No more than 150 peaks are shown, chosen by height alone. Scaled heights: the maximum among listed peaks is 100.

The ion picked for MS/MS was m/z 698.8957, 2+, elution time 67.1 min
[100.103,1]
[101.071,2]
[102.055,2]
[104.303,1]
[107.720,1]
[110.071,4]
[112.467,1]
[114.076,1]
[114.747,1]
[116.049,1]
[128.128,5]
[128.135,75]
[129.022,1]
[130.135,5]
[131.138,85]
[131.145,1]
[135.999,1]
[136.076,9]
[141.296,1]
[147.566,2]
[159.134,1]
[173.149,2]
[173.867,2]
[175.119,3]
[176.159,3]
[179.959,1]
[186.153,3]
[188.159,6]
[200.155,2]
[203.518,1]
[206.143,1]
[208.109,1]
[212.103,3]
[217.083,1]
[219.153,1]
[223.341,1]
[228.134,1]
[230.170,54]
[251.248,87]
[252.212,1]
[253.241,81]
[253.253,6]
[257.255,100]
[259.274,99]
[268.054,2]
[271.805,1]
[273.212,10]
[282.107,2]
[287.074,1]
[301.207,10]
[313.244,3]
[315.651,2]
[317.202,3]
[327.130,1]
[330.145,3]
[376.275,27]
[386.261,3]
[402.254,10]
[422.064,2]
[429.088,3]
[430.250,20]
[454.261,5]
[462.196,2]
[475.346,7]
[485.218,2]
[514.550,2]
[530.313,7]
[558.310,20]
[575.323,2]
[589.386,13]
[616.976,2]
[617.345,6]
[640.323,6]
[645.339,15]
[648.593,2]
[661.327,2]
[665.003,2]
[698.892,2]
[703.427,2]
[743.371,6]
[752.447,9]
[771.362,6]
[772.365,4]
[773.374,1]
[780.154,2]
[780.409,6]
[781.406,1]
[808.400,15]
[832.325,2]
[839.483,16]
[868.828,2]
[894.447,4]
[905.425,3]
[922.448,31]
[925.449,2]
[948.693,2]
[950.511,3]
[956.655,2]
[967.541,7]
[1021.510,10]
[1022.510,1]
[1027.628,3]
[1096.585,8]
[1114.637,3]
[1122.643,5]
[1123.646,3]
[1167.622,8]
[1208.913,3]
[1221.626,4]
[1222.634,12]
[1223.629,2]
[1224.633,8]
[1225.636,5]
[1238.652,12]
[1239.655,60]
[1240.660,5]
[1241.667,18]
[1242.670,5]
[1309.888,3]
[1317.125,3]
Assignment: [TMT6plex]-AEQSYNVK[TMT6plex] (99%)
Modified residues: a TMT 6/10/11-plex tag on the N-terminus and a TMT 6/10/11-plex tag on K8; Calculated monoisotopic mass: 1395.7764 Da; Cleavages seen: 7 of 7; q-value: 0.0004
Assigned peaks: 376.28 -> y1+; 475.35 -> y2+; 589.39 -> y3+; 752.45 -> y4+; 839.48 -> y5+; 967.54 -> y6+; 1096.59 -> y7+; 301.21 -> b1+; 430.25 -> b2+; 558.31 -> b3+; 645.34 -> b4+; 808.40 -> b5+; 922.45 -> b6+; 1021.51 -> b7+; 950.51 -> y6-NH3+; 905.43 -> b6-NH3+; 273.21 -> a1+; 402.25 -> a2+; 530.31 -> a3+; 617.35 -> a4+; 780.41 -> a5+; 894.45 -> a6+; 698.89 -> parent++; 101.07 -> Imm-Q; 102.06 -> Imm-E; 136.08 -> Imm-Y; 230.17 -> tag ion; 128.13 -> reporter; 128.14 -> reporter; 130.14 -> reporter; 131.14 -> reporter; 131.15 -> reporter; 781.41 -> a5+ iso1; 1022.51 -> b7+ iso1

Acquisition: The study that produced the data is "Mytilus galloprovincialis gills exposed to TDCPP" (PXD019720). The biological source of the sample is Mytilus galloprovincialis. Mediterranean mussels were exposed for 7 and 28 days to seawater (control), an acetone solvent control, or 10 µg/L of the flame retardant TDCPP, and their gill proteomes were compared. Gill protein pools from the six treatments were labelled with TMT 6-plex, with one pool per treatment in each of three multiplexed experiments. Each experiment was split into eight high-pH reversed-phase fractions. Conditions of this sample: run type: fraction series; material: gills; mixed conditions: control, solvent control (acetone) and TDCPP 10 µg/L at 7 and 28 days; extract: high pH reversed-phase peptide fraction; fraction: fraction 3. Enzyme used for proteolysis: trypsin. Data were collected on LTQ Orbitrap Elite.